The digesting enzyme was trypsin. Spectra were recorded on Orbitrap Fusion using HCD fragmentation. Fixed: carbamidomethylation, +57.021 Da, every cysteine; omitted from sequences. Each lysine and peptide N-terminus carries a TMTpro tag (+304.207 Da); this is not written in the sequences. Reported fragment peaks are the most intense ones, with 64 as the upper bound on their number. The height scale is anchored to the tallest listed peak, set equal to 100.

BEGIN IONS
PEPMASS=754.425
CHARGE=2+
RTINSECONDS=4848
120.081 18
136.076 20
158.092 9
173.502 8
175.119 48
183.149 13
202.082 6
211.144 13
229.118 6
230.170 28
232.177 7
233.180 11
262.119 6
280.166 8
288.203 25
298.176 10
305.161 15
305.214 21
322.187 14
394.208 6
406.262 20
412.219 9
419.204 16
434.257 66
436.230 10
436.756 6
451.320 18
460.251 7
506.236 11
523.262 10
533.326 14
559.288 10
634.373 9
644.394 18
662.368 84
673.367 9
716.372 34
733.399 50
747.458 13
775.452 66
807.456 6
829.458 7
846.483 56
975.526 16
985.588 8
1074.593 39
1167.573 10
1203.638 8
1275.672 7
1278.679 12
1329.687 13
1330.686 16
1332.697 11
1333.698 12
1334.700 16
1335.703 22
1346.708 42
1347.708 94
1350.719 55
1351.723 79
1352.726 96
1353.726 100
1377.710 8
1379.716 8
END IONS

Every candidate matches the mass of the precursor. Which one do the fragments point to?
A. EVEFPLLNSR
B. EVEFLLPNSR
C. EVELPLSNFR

C fits best. Matches among the b and y ions: 7 for A, 7 for B and 13 for C.

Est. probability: 99%
Matched peaks:
b3 662.368
b4 775.452
b1 434.257
y7 846.483
y6 733.399
y1 175.119
y9 1074.593
y6-NH3 716.372
cleaved tag 305.214
a1 406.262
imm(F) 120.081
y8 975.526
y3-NH3 419.204
y2-NH3 305.161
b2 533.326
y2 322.187
a4 747.458
int(LP) 211.144
int(LP-CO) 183.149
y4-NH3 506.236
int(PLS) 298.176
int(PLSNF) 559.288
y3 436.230
y4 523.262
int(PLSN) 412.219
a3 634.373
y1-NH3 158.092
b6 985.588
int(PLS-H2O) 280.166
y7-NH3 829.458
int(SN) 202.082
int(NF) 262.119
int(VE) 229.118